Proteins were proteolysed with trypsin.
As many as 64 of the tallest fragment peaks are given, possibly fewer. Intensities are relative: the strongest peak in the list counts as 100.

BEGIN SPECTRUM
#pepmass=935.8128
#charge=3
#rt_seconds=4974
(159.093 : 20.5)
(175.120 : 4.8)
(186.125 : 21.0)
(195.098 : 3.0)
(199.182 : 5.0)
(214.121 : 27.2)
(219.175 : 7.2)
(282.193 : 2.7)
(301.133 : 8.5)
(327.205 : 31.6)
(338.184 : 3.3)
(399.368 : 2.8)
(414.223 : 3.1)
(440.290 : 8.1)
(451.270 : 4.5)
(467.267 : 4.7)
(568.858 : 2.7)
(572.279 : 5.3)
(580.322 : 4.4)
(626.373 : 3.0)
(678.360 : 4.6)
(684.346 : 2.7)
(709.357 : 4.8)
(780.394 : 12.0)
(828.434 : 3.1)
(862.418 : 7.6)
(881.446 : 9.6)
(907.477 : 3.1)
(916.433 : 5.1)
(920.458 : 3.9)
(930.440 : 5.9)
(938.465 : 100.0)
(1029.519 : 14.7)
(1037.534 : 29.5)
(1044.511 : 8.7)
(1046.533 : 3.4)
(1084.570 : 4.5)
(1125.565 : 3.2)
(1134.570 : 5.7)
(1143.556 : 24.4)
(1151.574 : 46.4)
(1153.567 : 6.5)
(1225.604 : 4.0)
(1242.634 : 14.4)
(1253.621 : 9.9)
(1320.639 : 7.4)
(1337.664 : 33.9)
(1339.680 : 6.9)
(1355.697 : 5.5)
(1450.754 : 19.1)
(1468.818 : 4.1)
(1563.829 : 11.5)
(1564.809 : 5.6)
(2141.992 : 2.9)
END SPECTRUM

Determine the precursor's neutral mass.
It is 2804.417 Da, since (m/z − 1.00728) × 3 gives that value.

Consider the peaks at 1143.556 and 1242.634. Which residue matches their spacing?
The gap comes to 99.078. The residue that fits is valine (V), residue mass 99.068.

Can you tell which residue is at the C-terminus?
It is arginine (R).

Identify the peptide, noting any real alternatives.
* NVLLSAGC[Carbamidomethyl]DNVVLIWNVGTAEELYR	almost certain

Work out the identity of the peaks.
y8 (938.47); y10 (1151.57); y11 (1337.66); b3 (327.21); y9 (1037.53); b2 (214.12); b11 (1143.56); a2 (186.13); immonium W (159.09); y12 (1450.75); b12 (1242.63); y6 (780.39); y13 (1563.83); y7 (881.45); WN internal (301.13); b4 (440.29); y11-NH3 (1320.64); b9 (930.44); y5 (709.36); y1 (175.12); y3 (451.27); b12-NH3 (1225.60); y8-H2O (920.46); y2 (338.18)

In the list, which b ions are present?
b2, b3, b4, b9, b11 and b12.

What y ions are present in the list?
y1, y2, y3, y5, y6, y7, y8, y9, y10, y11, y12 and y13.

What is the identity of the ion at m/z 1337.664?
For m/z 1337.664, the assignment is y11: the last 11 residues (WNVGTAEELYR), charge 1+.

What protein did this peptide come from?
Coronin-1B (CORO1B, Q9BR76), residues 146 to 170.